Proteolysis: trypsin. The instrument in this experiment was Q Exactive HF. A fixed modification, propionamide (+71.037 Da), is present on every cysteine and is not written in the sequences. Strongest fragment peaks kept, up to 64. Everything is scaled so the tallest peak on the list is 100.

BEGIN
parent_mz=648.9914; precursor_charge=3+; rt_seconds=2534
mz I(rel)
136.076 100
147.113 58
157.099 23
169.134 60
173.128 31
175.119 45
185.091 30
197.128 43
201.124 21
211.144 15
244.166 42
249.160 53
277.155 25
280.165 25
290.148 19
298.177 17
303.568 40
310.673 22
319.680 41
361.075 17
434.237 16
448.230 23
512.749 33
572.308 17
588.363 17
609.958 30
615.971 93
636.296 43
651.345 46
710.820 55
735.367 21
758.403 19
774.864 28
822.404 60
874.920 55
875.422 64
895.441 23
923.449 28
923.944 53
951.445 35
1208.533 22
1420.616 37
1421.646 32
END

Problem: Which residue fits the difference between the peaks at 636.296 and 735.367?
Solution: gap=99.071; residue=valine (V); residue mass=99.068

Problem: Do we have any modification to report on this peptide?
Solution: Yes, the peptide has deamidation on N7 and oxidation on M14.

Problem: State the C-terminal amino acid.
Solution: Lysine, i.e. K.

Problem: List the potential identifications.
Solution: VPSIKPN(+0.98)AGEESVM(+15.99)NLDK (95%)

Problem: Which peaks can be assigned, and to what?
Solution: {"y1": 147.113, "a2": 169.134, "b2": 197.128, "internal PSI-H2O": 280.165, "internal PSI": 298.177, "y17³⁺": 615.971, "y5": 636.296, "y13²⁺": 710.820, "y6": 735.367, "y7-CH4SO": 758.403, "y14²⁺": 774.864, "y7": 822.404, "y16²⁺": 874.920, "y16²⁺ iso1": 875.422, "y17²⁺": 923.449, "y17²⁺ iso1": 923.944, "y8": 951.445, "y11": 1208.533, "y13": 1420.616}